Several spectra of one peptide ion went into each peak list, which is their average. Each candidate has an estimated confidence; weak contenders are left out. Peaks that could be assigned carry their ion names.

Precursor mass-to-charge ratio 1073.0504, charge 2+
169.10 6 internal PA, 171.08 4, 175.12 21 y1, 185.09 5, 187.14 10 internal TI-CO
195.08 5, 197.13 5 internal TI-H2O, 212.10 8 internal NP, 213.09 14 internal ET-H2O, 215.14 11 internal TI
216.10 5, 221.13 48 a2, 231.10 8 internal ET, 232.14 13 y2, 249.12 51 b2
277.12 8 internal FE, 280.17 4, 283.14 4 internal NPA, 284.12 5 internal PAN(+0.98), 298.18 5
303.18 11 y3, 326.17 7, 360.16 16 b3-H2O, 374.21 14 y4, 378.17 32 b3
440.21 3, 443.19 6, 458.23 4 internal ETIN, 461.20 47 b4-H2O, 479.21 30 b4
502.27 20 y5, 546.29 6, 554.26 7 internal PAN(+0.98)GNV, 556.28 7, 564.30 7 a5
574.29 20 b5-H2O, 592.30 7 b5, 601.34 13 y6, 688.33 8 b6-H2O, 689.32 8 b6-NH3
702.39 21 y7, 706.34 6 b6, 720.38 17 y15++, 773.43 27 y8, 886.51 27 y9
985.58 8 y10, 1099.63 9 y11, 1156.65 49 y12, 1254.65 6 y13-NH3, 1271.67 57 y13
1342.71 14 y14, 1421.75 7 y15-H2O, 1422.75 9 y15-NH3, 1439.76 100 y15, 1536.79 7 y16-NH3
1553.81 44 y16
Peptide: TFETINPAN(+0.98)GNVLATVQAAGR
Match confidence: almost certain, 99%
Mods: deamidation on N9 | Chemical formula: C92H149N27O32 | Cleavages seen: 19 of 20 | Order not fixed by the main ion series: T1-F2

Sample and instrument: Organism(s): Escherichia coli. Dissociation method: HCD.